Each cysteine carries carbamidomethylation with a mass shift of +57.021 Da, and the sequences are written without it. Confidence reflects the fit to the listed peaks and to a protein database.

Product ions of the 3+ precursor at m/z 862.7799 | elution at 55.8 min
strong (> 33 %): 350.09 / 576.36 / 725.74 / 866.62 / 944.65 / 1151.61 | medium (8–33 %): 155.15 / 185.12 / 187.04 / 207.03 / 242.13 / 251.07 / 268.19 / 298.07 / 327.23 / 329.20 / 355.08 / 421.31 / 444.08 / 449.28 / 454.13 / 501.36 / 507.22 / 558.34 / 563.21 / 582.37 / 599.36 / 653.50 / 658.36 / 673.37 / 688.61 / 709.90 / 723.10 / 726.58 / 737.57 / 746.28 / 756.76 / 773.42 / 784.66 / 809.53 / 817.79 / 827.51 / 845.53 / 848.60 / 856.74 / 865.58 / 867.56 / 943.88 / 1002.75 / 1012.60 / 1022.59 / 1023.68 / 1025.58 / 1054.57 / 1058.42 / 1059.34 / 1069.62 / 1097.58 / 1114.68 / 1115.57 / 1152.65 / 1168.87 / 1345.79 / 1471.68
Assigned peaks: y1 +K[+8.0142] at 155.15, y2 +L at 268.19, y6 at 582.37, y7 +A at 653.50, y7²⁺ at 327.23, y9 +GV at 809.53, y10 +G at 866.62, y11 +K[+8.0142] at 1002.75, y12 +L at 1115.57, y12²⁺ at 558.34, y14 +DD at 1345.79, y14²⁺ at 673.37, y15²⁺ +V at 723.10, y19²⁺ at 944.65, y20²⁺ +K[+8.0142] at 1012.60, y21²⁺ +N at 1069.62, b3 +SFD at 350.09, b4 +V at 449.28, b5 +N at 563.21, b13 at 1471.68, y10-H2O at 848.60, b20-H2O²⁺ at 1022.59, a2 at 207.03, b9²⁺ or y5-H2O at 507.22
Candidate: SFDVNK[+8.0142]PGCEVDDLK[+8.0142]GGVAGGSILK[+8.0142], very high
Mods: a heavy SILAC label on K6, a heavy SILAC label on K15 and a heavy SILAC label on K25
Molecular formula: C92[13C]18H180N24[15N]6O38S
Share of listed intensity explained: 49%
Precursor neutral mass: 2585.318 Da

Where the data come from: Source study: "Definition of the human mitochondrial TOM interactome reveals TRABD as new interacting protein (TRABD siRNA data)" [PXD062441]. The sample derives from Homo sapiens. The sample: strain: HEK293 Flp-In T-REx; material: whole cell lysate; medium: SILAC DMEM high glucose with 10% dialyzed FBS; time: 72 h after siRNA transfection; silac mix: TRABD siRNA versus non-targeting siRNA. The sample was digested using trypsin. Spectra were acquired by HCD fragmentation; the instrument was Orbitrap Ascend. Fragment tolerance: 0.5 m/z.